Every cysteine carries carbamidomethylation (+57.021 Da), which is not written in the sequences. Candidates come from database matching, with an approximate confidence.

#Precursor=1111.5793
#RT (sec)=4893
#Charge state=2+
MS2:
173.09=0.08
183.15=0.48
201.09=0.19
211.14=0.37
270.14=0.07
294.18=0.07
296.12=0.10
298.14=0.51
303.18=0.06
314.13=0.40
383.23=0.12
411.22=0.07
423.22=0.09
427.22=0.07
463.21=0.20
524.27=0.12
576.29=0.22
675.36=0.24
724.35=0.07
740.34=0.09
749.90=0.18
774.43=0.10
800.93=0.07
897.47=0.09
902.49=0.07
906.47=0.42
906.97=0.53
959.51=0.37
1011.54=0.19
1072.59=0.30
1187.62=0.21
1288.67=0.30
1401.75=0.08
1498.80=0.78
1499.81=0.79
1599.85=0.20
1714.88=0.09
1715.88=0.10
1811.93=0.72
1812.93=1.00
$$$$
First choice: AEPLPDTPLTDLGQVVLCQR - 0.99
Cleavages seen: 17 of 19
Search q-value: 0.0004
Precursor neutral mass: 2221.144 Da
Explained peaks: [(1812.93, "y16 iso1"), (1499.81, "y13 iso1"), (1498.80, "y13"), (1811.93, "y16"), (906.97, "y16(2+) iso1"), (298.14, "b3"), (183.15, "int(PL-28)"), (906.47, "y16(2+)"), (314.13, "int(PDT)"), (959.51, "y8"), (211.14, "int(PL)"), (1288.67, "y11"), (1072.59, "y9"), (675.36, "y5"), (576.29, "y4"), (1187.62, "y10"), (463.21, "y3"), (1599.85, "y14"), (201.09, "b2"), (1011.54, "y18(2+)"), (749.90, "y13(2+)"), (524.27, "int(PLPDT)"), (383.23, "a4"), (296.12, "int(PDT-18)"), (1715.88, "y15 iso1"), (774.43, "y6"), (897.47, "y16-18(2+)"), (423.22, "int(PLPD)"), (1714.88, "y15"), (173.09, "a2"), (1401.75, "y12"), (902.49, "y7"), (427.22, "int(LPDT)"), (724.35, "b7"), (411.22, "b4"), (270.14, "a3"), (303.18, "y2")]

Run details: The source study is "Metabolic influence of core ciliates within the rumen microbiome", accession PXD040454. The sample comes from Capra hircus. Sample conditions: material: rumen fluid. The peptides result from digestion with trypsin. The instrument in this experiment was Q Exactive HF.